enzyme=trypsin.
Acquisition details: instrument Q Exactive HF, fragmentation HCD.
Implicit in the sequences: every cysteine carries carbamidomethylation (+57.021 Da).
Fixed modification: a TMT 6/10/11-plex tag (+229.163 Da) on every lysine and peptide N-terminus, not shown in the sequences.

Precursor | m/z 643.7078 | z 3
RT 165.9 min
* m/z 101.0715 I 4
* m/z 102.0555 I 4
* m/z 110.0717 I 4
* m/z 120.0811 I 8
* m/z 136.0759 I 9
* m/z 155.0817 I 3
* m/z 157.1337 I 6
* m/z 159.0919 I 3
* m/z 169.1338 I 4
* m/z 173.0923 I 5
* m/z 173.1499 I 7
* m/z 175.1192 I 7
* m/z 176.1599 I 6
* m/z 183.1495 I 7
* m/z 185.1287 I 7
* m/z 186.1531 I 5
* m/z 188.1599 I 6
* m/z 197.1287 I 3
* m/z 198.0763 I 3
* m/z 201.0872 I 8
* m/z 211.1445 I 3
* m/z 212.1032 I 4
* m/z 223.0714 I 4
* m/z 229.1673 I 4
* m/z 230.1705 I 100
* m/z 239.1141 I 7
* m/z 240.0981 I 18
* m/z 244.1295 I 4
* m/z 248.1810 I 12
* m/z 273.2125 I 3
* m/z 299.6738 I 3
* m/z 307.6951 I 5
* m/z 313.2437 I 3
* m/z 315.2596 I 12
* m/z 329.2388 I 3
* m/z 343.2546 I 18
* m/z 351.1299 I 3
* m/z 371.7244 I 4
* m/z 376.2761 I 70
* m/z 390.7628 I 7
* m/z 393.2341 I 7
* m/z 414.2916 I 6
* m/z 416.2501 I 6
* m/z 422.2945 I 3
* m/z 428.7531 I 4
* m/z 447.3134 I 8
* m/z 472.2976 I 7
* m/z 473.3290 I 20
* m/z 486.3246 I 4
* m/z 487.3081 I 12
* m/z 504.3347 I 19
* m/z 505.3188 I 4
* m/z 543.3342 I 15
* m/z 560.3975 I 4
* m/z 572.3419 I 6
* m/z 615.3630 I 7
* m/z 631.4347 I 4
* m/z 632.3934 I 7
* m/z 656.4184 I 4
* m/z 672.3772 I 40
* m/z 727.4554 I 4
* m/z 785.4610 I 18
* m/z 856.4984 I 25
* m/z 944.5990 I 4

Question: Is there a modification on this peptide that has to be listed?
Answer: Nope.

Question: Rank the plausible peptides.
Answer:
- LEAEIALAEQQQK, probability 99%

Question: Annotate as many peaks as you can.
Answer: {"230.1705": "tag ion", "376.2761": "y1+", "672.3772": "b4+", "856.4984": "b6+", "504.3347": "y2+", "785.4610": "b5+", "343.2546": "b1+", "543.3342": "b3+", "315.2596": "a1+", "487.3081": "y2-NH3+", "632.3934": "y3+", "615.3630": "y3-NH3+", "472.2976": "b2+", "101.0715": "imm(Q)", "102.0555": "imm(E)", "486.3246": "y2-H2O+"}

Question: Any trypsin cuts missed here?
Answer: Count: 0.

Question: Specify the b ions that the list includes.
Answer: b1, b2, b3, b4, b5 and b6.

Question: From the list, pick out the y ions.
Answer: y1, y2 and y3.